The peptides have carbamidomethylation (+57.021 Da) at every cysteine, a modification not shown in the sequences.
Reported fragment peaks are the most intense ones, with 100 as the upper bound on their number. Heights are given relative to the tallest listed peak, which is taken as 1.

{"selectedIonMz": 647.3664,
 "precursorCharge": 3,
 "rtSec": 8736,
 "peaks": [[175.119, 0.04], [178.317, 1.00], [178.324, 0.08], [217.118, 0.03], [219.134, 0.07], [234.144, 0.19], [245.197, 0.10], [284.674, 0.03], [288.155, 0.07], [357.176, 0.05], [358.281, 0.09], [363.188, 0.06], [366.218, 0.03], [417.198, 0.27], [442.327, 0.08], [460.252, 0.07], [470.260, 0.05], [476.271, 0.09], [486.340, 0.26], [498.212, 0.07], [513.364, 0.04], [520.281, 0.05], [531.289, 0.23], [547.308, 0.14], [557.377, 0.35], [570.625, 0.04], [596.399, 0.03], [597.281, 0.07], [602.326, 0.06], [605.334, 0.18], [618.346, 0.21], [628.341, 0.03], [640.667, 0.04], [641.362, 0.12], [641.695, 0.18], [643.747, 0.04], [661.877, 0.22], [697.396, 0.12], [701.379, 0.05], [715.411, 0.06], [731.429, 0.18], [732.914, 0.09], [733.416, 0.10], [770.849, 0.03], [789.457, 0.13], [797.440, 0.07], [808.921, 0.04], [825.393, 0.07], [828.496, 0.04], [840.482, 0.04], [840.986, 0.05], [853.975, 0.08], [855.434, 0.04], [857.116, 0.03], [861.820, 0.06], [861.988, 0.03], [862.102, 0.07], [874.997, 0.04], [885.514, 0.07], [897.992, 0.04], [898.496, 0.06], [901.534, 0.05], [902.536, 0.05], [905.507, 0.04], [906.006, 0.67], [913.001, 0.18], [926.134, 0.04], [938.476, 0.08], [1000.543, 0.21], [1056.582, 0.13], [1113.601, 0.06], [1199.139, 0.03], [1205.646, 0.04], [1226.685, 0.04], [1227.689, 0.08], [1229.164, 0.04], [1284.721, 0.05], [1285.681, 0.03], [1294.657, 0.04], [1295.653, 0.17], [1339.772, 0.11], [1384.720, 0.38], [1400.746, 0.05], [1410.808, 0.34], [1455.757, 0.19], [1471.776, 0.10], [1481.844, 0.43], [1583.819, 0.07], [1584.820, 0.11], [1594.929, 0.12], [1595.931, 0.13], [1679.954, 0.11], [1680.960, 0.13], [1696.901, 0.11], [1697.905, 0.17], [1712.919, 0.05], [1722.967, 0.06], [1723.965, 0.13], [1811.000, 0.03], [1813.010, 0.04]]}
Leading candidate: VKLQATPWDGILAALESK (very strong)
Modified residues: none; Elemental formula: C89H146N22O26; Calculated monoisotopic mass: 1939.0779 Da; Error: -0.3 ppm; Intensity explained: 68%; Precursor neutral mass: 1939.077 Da; Residues whose order the peaks leave open: T6-W8
Assignments: y2 at 234.14; y3 at 363.19; y4 at 476.27; y5 at 547.31; y6 at 618.35; y7 at 731.43; y7++ at 366.22; y9 at 901.53; y13 at 1400.75; y14 at 1471.78; y16 at 1712.92; z4 at 460.25; z5 at 531.29; z6 at 602.33; z7 at 715.41; z8 at 828.50; z9 at 885.51; z10 at 1000.54; z13 at 1384.72; z14 at 1455.76; z15 at 1583.82; z16 at 1696.90; z17++ at 913.00; b9++ at 520.28; b11++ at 605.33; b12++ at 661.88; b13++ at 697.40; b14++ at 732.91; b15++ at 789.46; b16++ at 853.98; c2 at 245.20; c3 at 358.28; c4 at 486.34; c5 at 557.38; c9 at 1056.58; c10 at 1113.60; c11 at 1226.69; c12 at 1339.77; c13 at 1410.81; c14 at 1481.84; c15 at 1594.93; c16 at 1723.97; c17 at 1811.00; c17++ at 906.01; y2-NH3 at 217.12; z2+H at 219.13; z15+H at 1584.82; z16+H at 1697.91; c16-H at 1722.97; p-H2O+++ at 641.36; p-NH3+++ at 641.70; b14++ isotope at 733.42; y9 isotope at 902.54; c15 isotope at 1595.93

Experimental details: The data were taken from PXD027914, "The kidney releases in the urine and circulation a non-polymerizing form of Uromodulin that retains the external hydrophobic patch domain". The sample: organism: Homo sapiens; method: Orbitrap Fusion Lumos, trypsin digest, EThcD. Proteins were digested with trypsin. Fragmentation | EThcD.